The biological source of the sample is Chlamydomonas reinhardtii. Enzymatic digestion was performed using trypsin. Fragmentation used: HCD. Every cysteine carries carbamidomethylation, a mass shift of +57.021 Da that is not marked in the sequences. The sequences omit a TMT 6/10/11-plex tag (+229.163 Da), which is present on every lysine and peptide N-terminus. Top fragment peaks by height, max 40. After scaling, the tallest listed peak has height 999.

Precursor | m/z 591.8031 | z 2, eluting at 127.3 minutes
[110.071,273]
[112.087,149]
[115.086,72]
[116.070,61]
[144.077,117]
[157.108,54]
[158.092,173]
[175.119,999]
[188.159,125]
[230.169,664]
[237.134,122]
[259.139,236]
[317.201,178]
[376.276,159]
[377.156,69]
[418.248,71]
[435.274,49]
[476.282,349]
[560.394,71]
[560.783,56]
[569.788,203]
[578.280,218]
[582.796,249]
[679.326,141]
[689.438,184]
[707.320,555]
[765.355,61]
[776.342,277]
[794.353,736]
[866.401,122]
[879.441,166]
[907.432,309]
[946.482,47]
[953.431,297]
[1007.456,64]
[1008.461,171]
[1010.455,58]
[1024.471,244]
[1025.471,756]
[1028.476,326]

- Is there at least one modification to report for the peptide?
  Negative.

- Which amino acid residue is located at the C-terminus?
  Arginine (R)

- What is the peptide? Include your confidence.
  STCESLTR
Confidence: 0.99
Lower-ranked matches: n/a

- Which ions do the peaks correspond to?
  112.09 -> Imm-R-NH3, 157.11 -> y1-H2O, 158.09 -> y1-NH3, 175.12 -> y1, 230.17 -> tag ion, 259.14 -> y2-NH3, 317.20 -> b1, 418.25 -> b2, 476.28 -> y4, 578.28 -> b3, 582.80 -> p-H2O++, 679.33 -> a4, 707.32 -> b4, 765.36 -> y6, 776.34 -> b5-H2O, 794.35 -> b5, 866.40 -> y7, 879.44 -> a6, 907.43 -> b6

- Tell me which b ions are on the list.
  b1, b2, b3, b4, b5 and b6.